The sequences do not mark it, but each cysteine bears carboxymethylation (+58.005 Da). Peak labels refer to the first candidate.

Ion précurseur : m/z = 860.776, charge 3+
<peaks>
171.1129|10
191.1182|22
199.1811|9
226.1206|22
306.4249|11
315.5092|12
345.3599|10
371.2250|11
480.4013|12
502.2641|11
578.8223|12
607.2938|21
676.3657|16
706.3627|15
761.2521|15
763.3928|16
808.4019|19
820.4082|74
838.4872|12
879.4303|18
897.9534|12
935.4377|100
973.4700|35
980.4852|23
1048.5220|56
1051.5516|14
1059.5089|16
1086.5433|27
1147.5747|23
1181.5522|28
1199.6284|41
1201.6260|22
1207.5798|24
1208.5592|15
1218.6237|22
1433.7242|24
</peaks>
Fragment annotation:
y5 607.2938
y6 +V 706.3627
y7 +G 763.3928
y8 +G 820.4082
y9 +N(deam) 935.4377
y10 +I 1048.5220
y11 +V 1147.5747
y12 +A 1218.6237
b9 1086.5433
b10 +L 1199.6284
b12 +YA 1433.7242
a2 199.1811
AV internal 171.1129
PQ internal 226.1206
LPQY internal 502.2641
Suggested sequence: LLPQYLDQDLYAVIN(deam)GGVEETTK
Est. probability: 0.90
Mods: deamidation on N15 | Chemical formula: C116H182N26O40 | Calculated mass: 2579.3007 Da | Share of listed intensity explained: 57% | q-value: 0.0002 | Residues whose order the peaks leave open: L1-D9, E19-K23

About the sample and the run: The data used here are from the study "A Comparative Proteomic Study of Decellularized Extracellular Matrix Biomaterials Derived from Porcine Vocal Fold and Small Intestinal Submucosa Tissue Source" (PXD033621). Sampled organism(s): Sus scrofa. Sample details: material: vocal fold; treatment: decellularized. Proteolysis was carried out with trypsin. Instrument used: Orbitrap Fusion.